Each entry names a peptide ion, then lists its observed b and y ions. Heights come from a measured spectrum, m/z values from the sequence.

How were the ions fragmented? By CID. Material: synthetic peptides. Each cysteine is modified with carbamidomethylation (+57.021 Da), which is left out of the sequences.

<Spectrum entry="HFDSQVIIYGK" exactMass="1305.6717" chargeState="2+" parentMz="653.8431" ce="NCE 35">
<peakList>
<Peak mass="1022.552" height="100" assignment="y9"/>
<Peak mass="1169.620" height="53" assignment="y10"/>
<Peak mass="940.489" height="48" assignment="b8"/>
<Peak mass="285.135" height="41" assignment="b2"/>
<Peak mass="367.198" height="40" assignment="y3"/>
<Peak mass="827.405" height="38" assignment="b7"/>
<Peak mass="480.282" height="32" assignment="y4"/>
<Peak mass="907.525" height="25" assignment="y8"/>
<Peak mass="1103.552" height="23" assignment="b9"/>
<Peak mass="714.321" height="21" assignment="b6"/>
<Peak mass="593.366" height="15" assignment="y5"/>
<Peak mass="400.162" height="9" assignment="b3"/>
<Peak mass="1160.573" height="8" assignment="b10"/>
<Peak mass="414.206" height="6" assignment="b7^2+"/>
<Peak mass="692.434" height="6" assignment="y6"/>
<Peak mass="204.134" height="6" assignment="y2"/>
<Peak mass="615.252" height="5" assignment="b5"/>
<Peak mass="820.493" height="5" assignment="y7"/>
<Peak mass="487.194" height="5" assignment="b4"/>
<Peak mass="470.748" height="5" assignment="b8^2+"/>
<Peak mass="357.664" height="2" assignment="b6^2+"/>
<Peak mass="585.314" height="2" assignment="y10^2+"/>
<Peak mass="580.790" height="1" assignment="b10^2+"/>
<Peak mass="454.266" height="1" assignment="y8^2+"/>
<Peak mass="410.750" height="1" assignment="y7^2+"/>
<Peak mass="297.186" height="1" assignment="y5^2+"/>
<Peak mass="308.130" height="1" assignment="b5^2+"/>
</peakList>
</Spectrum>

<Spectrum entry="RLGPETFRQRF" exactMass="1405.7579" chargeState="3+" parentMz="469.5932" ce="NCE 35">
<peakList>
<Peak mass="427.735" height="100" assignment="y6^2+"/>
<Peak mass="553.309" height="60" assignment="b5"/>
<Peak mass="450.246" height="42" assignment="y3"/>
<Peak mass="625.836" height="32" assignment="y10^2+"/>
<Peak mass="569.294" height="27" assignment="y9^2+"/>
<Peak mass="327.214" height="14" assignment="b3"/>
<Peak mass="621.347" height="9" assignment="b10^2+"/>
<Peak mass="654.357" height="9" assignment="b6"/>
<Peak mass="543.296" height="8" assignment="b9^2+"/>
<Peak mass="166.086" height="8" assignment="y1"/>
<Peak mass="270.192" height="6" assignment="b2"/>
<Peak mass="424.267" height="5" assignment="b4"/>
<Peak mass="401.216" height="5" assignment="b7^2+"/>
<Peak mass="479.267" height="4" assignment="b8^2+"/>
<Peak mass="540.783" height="4" assignment="y8^2+"/>
<Peak mass="322.187" height="3" assignment="y2"/>
<Peak mass="377.211" height="3" assignment="y5^2+"/>
<Peak mass="277.158" height="3" assignment="b5^2+"/>
<Peak mass="303.677" height="2" assignment="y4^2+"/>
<Peak mass="801.425" height="2" assignment="b7"/>
<Peak mass="212.637" height="1" assignment="b4^2+"/>
<Peak mass="606.347" height="1" assignment="y4"/>
<Peak mass="492.257" height="1" assignment="y7^2+"/>
<Peak mass="753.415" height="1" assignment="y5"/>
<Peak mass="1137.580" height="1" assignment="y9"/>
<Peak mass="854.463" height="1" assignment="y6"/>
<Peak mass="135.600" height="1" assignment="b2^2+"/>
</peakList>
</Spectrum>

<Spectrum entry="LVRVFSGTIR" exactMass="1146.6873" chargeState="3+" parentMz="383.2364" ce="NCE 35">
<peakList>
<Peak mass="468.275" height="100" assignment="y8^2+"/>
<Peak mass="468.329" height="100" assignment="b4"/>
<Peak mass="533.304" height="32" assignment="y5"/>
<Peak mass="446.272" height="30" assignment="y4"/>
<Peak mass="517.809" height="29" assignment="y9^2+"/>
<Peak mass="308.202" height="21" assignment="b5^2+"/>
<Peak mass="185.134" height="20" assignment="b3^2+"/>
<Peak mass="351.719" height="15" assignment="b6^2+"/>
<Peak mass="615.398" height="14" assignment="b5"/>
<Peak mass="213.160" height="10" assignment="b2"/>
<Peak mass="267.156" height="9" assignment="y5^2+"/>
<Peak mass="288.203" height="9" assignment="y2"/>
<Peak mass="389.251" height="8" assignment="y3"/>
<Peak mass="702.430" height="4" assignment="b6"/>
<Peak mass="340.690" height="4" assignment="y6^2+"/>
<Peak mass="369.261" height="4" assignment="b3"/>
<Peak mass="234.668" height="3" assignment="b4^2+"/>
<Peak mass="223.640" height="3" assignment="y4^2+"/>
<Peak mass="175.119" height="3" assignment="y1"/>
<Peak mass="430.753" height="2" assignment="b8^2+"/>
<Peak mass="487.295" height="2" assignment="b9^2+"/>
<Peak mass="195.129" height="2" assignment="y3^2+"/>
<Peak mass="390.224" height="1" assignment="y7^2+"/>
<Peak mass="680.373" height="1" assignment="y6"/>
<Peak mass="759.451" height="1" assignment="b7"/>
<Peak mass="860.499" height="1" assignment="b8"/>
<Peak mass="779.441" height="1" assignment="y7"/>
</peakList>
</Spectrum>

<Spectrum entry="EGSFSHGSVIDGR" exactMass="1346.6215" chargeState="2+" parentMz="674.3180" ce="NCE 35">
<peakList>
<Peak mass="703.373" height="100" assignment="y7"/>
<Peak mass="232.140" height="89" assignment="y2"/>
<Peak mass="1116.496" height="79" assignment="b11"/>
<Peak mass="347.167" height="61" assignment="y3"/>
<Peak mass="609.797" height="56" assignment="y12^2+"/>
<Peak mass="1001.469" height="55" assignment="b10"/>
<Peak mass="840.432" height="53" assignment="y8"/>
<Peak mass="646.352" height="38" assignment="y6"/>
<Peak mass="927.464" height="29" assignment="y9"/>
<Peak mass="460.251" height="28" assignment="y4"/>
<Peak mass="645.263" height="28" assignment="b6"/>
<Peak mass="581.286" height="24" assignment="y11^2+"/>
<Peak mass="420.720" height="21" assignment="y8^2+"/>
<Peak mass="421.172" height="21" assignment="b4"/>
<Peak mass="888.385" height="21" assignment="b9"/>
<Peak mass="559.320" height="19" assignment="y5"/>
<Peak mass="464.236" height="17" assignment="y9^2+"/>
<Peak mass="537.770" height="14" assignment="y10^2+"/>
<Peak mass="702.284" height="11" assignment="b7"/>
<Peak mass="789.316" height="8" assignment="b8"/>
<Peak mass="1173.517" height="6" assignment="b12"/>
<Peak mass="587.262" height="3" assignment="b12^2+"/>
<Peak mass="1074.533" height="3" assignment="y10"/>
<Peak mass="274.103" height="3" assignment="b3"/>
<Peak mass="508.204" height="2" assignment="b5"/>
<Peak mass="395.162" height="2" assignment="b8^2+"/>
<Peak mass="501.238" height="2" assignment="b10^2+"/>
<Peak mass="1218.586" height="1" assignment="y12"/>
<Peak mass="1161.565" height="1" assignment="y11"/>
<Peak mass="323.135" height="1" assignment="b6^2+"/>
<Peak mass="352.190" height="1" assignment="y7^2+"/>
</peakList>
</Spectrum>

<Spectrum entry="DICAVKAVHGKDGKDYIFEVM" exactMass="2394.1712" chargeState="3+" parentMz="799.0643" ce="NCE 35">
<peakList>
<Peak mass="1074.033" height="100" assignment="b19^2+"/>
<Peak mass="1009.512" height="77" assignment="b18^2+"/>
<Peak mass="740.390" height="73" assignment="b14^2+"/>
<Peak mass="935.978" height="69" assignment="b17^2+"/>
<Peak mass="1123.567" height="38" assignment="b20^2+"/>
<Peak mass="1084.037" height="26" assignment="y19^2+"/>
<Peak mass="701.340" height="18" assignment="y12^2+"/>
<Peak mass="676.343" height="17" assignment="b13^2+"/>
<Peak mass="994.514" height="15" assignment="b9"/>
<Peak mass="590.319" height="15" assignment="b11^2+"/>
<Peak mass="1004.022" height="15" assignment="y18^2+"/>
<Peak mass="879.436" height="14" assignment="b16^2+"/>
<Peak mass="647.832" height="12" assignment="b12^2+"/>
<Peak mass="249.127" height="11" assignment="y2"/>
<Peak mass="758.387" height="10" assignment="b7"/>
<Peak mass="918.969" height="10" assignment="y16^2+"/>
<Peak mass="968.503" height="9" assignment="y17^2+"/>
<Peak mass="1051.535" height="9" assignment="b10"/>
<Peak mass="497.761" height="9" assignment="b9^2+"/>
<Peak mass="638.322" height="9" assignment="y5"/>
<Peak mass="857.455" height="8" assignment="b8"/>
<Peak mass="559.254" height="8" assignment="b5"/>
<Peak mass="460.186" height="8" assignment="b4"/>
<Peak mass="389.149" height="8" assignment="b3"/>
<Peak mass="1101.529" height="6" assignment="y9"/>
<Peak mass="525.238" height="5" assignment="y4"/>
<Peak mass="526.271" height="5" assignment="b10^2+"/>
<Peak mass="1216.555" height="5" assignment="y10"/>
<Peak mass="551.268" height="4" assignment="y9^2+"/>
<Peak mass="687.349" height="4" assignment="b6"/>
<Peak mass="1044.507" height="4" assignment="y8"/>
<Peak mass="854.922" height="3" assignment="y15^2+"/>
<Peak mass="819.403" height="3" assignment="y14^2+"/>
<Peak mass="916.412" height="2" assignment="y7"/>
<Peak mass="378.169" height="2" assignment="y3"/>
<Peak mass="429.231" height="1" assignment="b8^2+"/>
<Peak mass="344.178" height="1" assignment="b6^2+"/>
<Peak mass="1344.650" height="1" assignment="y11"/>
<Peak mass="1401.672" height="1" assignment="y12"/>
<Peak mass="229.118" height="1" assignment="b2"/>
<Peak mass="1294.657" height="1" assignment="b12"/>
<Peak mass="1179.630" height="1" assignment="b11"/>
<Peak mass="1351.679" height="1" assignment="b13"/>
<Peak mass="801.385" height="1" assignment="y6"/>
<Peak mass="1538.731" height="1" assignment="y13"/>
<Peak mass="1757.864" height="1" assignment="b16"/>
</peakList>
</Spectrum>

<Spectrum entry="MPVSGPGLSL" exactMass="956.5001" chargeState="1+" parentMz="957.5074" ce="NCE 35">
<peakList>
<Peak mass="739.381" height="100" assignment="b8"/>
<Peak mass="486.292" height="69" assignment="y5"/>
<Peak mass="826.413" height="59" assignment="b9"/>
<Peak mass="826.467" height="59" assignment="y9"/>
<Peak mass="543.314" height="54" assignment="y6"/>
<Peak mass="630.346" height="54" assignment="y7"/>
<Peak mass="729.414" height="9" assignment="y8"/>
<Peak mass="626.297" height="9" assignment="b7"/>
<Peak mass="472.222" height="5" assignment="b5"/>
<Peak mass="328.169" height="4" assignment="b3"/>
<Peak mass="415.201" height="2" assignment="b4"/>
<Peak mass="569.275" height="2" assignment="b6"/>
<Peak mass="332.218" height="1" assignment="y3"/>
<Peak mass="389.239" height="1" assignment="y4"/>
</peakList>
</Spectrum>

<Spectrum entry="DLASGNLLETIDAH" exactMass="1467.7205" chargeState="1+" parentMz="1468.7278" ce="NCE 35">
<peakList>
<Peak mass="1353.701" height="100" assignment="y13"/>
<Peak mass="685.315" height="50" assignment="y6"/>
<Peak mass="1313.658" height="48" assignment="b13"/>
<Peak mass="556.273" height="48" assignment="y5"/>
<Peak mass="1014.510" height="48" assignment="b10"/>
<Peak mass="1169.580" height="47" assignment="y11"/>
<Peak mass="1240.617" height="41" assignment="y12"/>
<Peak mass="1242.621" height="34" assignment="b12"/>
<Peak mass="798.399" height="34" assignment="y7"/>
<Peak mass="1127.594" height="31" assignment="b11"/>
<Peak mass="1082.548" height="31" assignment="y10"/>
<Peak mass="913.463" height="25" assignment="b9"/>
<Peak mass="784.420" height="24" assignment="b8"/>
<Peak mass="671.336" height="23" assignment="b7"/>
<Peak mass="911.483" height="20" assignment="y8"/>
<Peak mass="1025.526" height="11" assignment="y9"/>
<Peak mass="455.225" height="6" assignment="y4"/>
<Peak mass="558.252" height="4" assignment="b6"/>
<Peak mass="444.209" height="1" assignment="b5"/>
</peakList>
</Spectrum>